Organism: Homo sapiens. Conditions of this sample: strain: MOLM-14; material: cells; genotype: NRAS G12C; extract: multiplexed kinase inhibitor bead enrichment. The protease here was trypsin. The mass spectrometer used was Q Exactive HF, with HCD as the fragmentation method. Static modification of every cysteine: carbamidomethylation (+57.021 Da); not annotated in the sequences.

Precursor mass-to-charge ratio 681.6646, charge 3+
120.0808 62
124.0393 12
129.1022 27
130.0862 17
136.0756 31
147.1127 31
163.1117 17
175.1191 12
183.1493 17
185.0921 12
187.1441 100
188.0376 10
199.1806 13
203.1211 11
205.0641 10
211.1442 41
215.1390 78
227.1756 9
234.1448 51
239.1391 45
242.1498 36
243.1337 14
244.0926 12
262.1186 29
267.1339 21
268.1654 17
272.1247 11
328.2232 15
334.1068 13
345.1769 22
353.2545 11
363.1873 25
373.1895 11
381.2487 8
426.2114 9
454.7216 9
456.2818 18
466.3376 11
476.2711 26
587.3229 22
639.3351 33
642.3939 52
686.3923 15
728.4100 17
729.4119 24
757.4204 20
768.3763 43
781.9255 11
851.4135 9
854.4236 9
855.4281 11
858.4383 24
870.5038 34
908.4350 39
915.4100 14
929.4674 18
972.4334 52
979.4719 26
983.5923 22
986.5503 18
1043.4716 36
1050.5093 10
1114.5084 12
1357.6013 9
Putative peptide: TLLQMVGDAAAGM(ox)EYLESK
Conf.: secure
Modified residues: oxidation on M13 | Molecular formula: C87H143N21O31S2 | Calculated monoisotopic mass: 2041.9700 Da | Mass error: +0.9 ppm | Intensity explained: 62% | Cleavages seen: 16 of 18 | Measured neutral mass: 2041.972 Da | Stretches of unproven order: T1-L2, G7-D8
Labelled peaks: y1-H2O = 129.1022 | y1-NH3 = 130.0862 | Imm-Y = 136.0756 | y1 = 147.1127 | a2 = 187.1441 | internal LL-CO = 199.1806 | internal GM(ox) = 205.0641 | b2 = 215.1390 | internal LL = 227.1756 | y2 = 234.1448 | internal LQ = 242.1498 | internal LE = 243.1337 | internal GDA = 244.0926 | internal VGD = 272.1247 | b3 = 328.2232 | internal GM(ox)E = 334.1068 | y3-H2O = 345.1769 | y3 = 363.1873 | internal LQM = 373.1895 | b4 = 456.2818 | y4 = 476.2711 | b5 = 587.3229 | y5 = 639.3351 | b6 = 686.3923 | y6 = 768.3763 | y7-CH4SO = 851.4135 | b8 = 858.4383 | y8-CH4SO = 908.4350 | y7 = 915.4100 | b9 = 929.4674 | y8 = 972.4334 | y9-CH4SO = 979.4719 | y9 = 1043.4716 | y10-CH4SO = 1050.5093 | y10 = 1114.5084 | y13 = 1357.6013